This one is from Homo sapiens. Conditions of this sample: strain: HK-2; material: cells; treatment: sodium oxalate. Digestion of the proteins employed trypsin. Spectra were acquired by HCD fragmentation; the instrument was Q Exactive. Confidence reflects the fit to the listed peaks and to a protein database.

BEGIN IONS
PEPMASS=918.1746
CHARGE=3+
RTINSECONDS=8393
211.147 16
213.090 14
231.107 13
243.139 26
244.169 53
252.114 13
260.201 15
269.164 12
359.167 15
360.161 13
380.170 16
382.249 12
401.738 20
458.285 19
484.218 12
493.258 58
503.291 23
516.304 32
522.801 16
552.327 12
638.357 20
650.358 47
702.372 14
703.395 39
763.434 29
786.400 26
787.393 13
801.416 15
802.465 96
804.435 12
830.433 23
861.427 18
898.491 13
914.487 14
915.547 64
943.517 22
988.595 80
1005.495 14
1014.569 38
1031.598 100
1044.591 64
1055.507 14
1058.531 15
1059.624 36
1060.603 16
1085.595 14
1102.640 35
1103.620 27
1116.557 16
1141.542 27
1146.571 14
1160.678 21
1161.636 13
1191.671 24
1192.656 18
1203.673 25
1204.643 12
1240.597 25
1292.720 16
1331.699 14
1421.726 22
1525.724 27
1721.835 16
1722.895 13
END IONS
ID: HNQLPLVIEFTEQTAPK[+43.0058]IFGGEIK (90%)
Modifications: carbamylation on K17 | Elemental formula: C126H198N32O37 | Calculated monoisotopic mass: 2751.4596 Da | Share of listed intensity explained: 55% | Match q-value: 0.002 | Protein's organism: Homo sapiens | Order taken from the database: H1-N2, P5-L6, E12-Q13, P16-K17, G20-E22, I23-K24
Peak identities:
| m/z | ion |
|---|---|
| 211.15 | LP internal |
| 243.14 | y(5)-H2O++ |
| 252.11 | b(2) |
| 260.20 | y(2) |
| 269.16 | PK[+43.0058] internal |
| 380.17 | b(3) |
| 382.25 | PK[+43.0058]I internal |
| 401.74 | b(7)++ |
| 458.29 | b(8)++ |
| 493.26 | b(4) |
| 503.29 | y(5) |
| 516.30 | y(9)++ |
| 522.80 | b(9)++ |
| 638.36 | b(11)-NH3++ |
| 650.36 | y(6) |
| 702.37 | b(12)-H2O++ |
| 703.40 | b(6) |
| 763.43 | y(7) |
| 802.47 | b(7) |
| 915.55 | b(8) |
| 1014.57 | y(9)-NH3 |
| 1031.60 | y(9) |
| 1044.59 | b(9) |
| 1085.60 | y(10)-NH3 |
| 1102.64 | y(10) |
| 1191.67 | b(10) |
| 1203.67 | y(11) |
| 1292.72 | b(11) |